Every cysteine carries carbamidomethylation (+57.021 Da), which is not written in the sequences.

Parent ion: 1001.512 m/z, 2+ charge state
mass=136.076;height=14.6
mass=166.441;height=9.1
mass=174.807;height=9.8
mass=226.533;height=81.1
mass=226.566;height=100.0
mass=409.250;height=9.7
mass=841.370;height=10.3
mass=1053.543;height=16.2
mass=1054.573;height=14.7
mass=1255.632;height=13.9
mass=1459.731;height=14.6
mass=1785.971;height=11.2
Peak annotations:
- 409.250: y3 +YVK
- 1053.543: y9
- 1255.632: y11 +SD
- 1459.731: y13 +GF
- 136.076: Imm-Y
Best match: ISQLTGFSDPIYAEAYVK
Estimated confidence: about even, 60%

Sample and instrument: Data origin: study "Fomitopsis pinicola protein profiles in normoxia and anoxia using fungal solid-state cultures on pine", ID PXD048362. The biological source of the sample is Fomitopsis pinicola. Enzyme: trypsin. Tandem mass spectra were obtained on Orbitrap Exploris 480.